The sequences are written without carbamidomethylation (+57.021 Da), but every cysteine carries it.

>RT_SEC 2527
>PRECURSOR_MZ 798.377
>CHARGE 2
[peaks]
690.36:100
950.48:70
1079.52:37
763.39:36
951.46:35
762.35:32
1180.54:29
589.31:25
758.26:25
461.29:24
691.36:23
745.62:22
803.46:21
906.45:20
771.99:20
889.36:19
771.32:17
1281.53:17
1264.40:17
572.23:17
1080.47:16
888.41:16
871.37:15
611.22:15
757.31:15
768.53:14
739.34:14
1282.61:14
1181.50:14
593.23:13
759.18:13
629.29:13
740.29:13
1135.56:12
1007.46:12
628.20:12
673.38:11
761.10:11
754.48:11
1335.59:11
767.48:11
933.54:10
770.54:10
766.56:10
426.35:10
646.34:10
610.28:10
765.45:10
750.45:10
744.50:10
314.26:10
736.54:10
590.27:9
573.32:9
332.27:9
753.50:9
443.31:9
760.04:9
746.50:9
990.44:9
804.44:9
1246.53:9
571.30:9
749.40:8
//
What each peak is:
| m/z | ion |
|---|---|
| 332.27 | y3 +ANK |
| 461.29 | y4 +E |
| 589.31 | y5 +Q |
| 690.36 | y6 +T |
| 803.46 | y7 +L |
| 950.48 | y8 +F |
| 1079.52 | y9 +E |
| 1180.54 | y10 +T |
| 1281.53 | y11 +T |
| 646.34 | b6 |
| 906.45 | b8 +FL |
| 1007.46 | b9 +T |
| 1135.56 | b10 +Q |
| 1335.59 | b12 +EA |
| 314.26 | y3-18 |
| 571.30 | y5-18 |
| 572.23 | y5-17 |
| 628.20 | b6-18 |
| 629.29 | b6-17 |
| 888.41 | b8-18 |
| 889.36 | b8-17 |
| 990.44 | b9-17 |
| 1246.53 | b11-18 |
| 590.27 | y5 13C |
| 691.36 | y6 13C |
| 804.44 | y7 13C |
| 951.46 | y8 13C |
| 1080.47 | y9 13C |
| 1181.50 | y10 13C |
| 1282.61 | y11 13C |
Candidate: ANETTEFLTQEANK - 99%
Formula: C67H106N18O27; Calculated mass: 1594.7475 Da; Bonds covered: 10 of 13; Protein match: Exopolysaccharide transport protein (PP_3127, Q88I74); Measured neutral mass: 1594.739 Da

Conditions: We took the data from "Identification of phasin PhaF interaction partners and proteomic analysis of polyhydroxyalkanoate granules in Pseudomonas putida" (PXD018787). The origin of the sample is Pseudomonas putida KT2440. The protease here was trypsin. Instrument and fragmentation method: LTQ Orbitrap Velos, CID. Fragment tolerance: 0.5 m/z.